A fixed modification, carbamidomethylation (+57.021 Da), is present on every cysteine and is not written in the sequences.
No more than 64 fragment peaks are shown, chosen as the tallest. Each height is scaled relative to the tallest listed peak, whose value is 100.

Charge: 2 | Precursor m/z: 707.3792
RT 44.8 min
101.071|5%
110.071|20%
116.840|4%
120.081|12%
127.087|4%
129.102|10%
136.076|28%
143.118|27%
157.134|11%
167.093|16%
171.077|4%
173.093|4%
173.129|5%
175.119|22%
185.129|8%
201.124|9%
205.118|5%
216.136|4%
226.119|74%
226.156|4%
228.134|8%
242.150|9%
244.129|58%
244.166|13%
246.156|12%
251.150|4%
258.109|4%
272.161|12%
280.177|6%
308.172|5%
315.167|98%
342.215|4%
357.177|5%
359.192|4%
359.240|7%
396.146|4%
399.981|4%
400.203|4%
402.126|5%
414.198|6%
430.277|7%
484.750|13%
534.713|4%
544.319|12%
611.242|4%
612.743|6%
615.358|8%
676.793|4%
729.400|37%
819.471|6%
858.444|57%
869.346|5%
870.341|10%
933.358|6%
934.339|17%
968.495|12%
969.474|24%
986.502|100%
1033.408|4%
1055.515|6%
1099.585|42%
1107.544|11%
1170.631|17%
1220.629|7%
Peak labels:
y1 +R 175.119
y2 +A 246.156
y3 +L 359.240
y4 +A 430.277
y5 +N 544.319
y6 +A 615.358
y7 +N 729.400
y8 +E 858.444
y9 +Q 986.502
y10 +I 1099.585
y11 +A 1170.631
b2 +(carb)-SL 244.129
b3 +A 315.167
b10 1055.515
y3-NH3 342.215
y9-H2O 968.495
y9-NH3 969.474
y9-H2O 2+ 484.750
b2-H2O 226.119
a2 216.136
int LA-CO 157.134
int LA 185.129
int IQ 242.150
int QE 258.109
imm. Q 101.071
Ranking: {"(carb)-SLAIQENANALAR": 0.99}
Formula: C58H100N20O21; Organism: Homo sapiens; Order taken from the database: S1-L2

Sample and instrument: Sample: Homo sapiens. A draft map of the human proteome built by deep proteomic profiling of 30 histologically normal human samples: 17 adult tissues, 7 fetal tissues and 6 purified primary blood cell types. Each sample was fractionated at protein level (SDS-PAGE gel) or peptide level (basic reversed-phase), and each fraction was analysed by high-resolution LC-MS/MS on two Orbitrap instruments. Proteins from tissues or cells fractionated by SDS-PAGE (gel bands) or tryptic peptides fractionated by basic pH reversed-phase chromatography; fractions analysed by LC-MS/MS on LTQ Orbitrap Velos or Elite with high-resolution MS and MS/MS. Conditions of this sample: clinical group: histologically normal; time: adult; material: kidney; extract: basic reversed-phase peptide fractionation; method: basic reversed-phase fractionation, LTQ Orbitrap Velos; fraction: 05. Spectra were acquired by HCD fragmentation.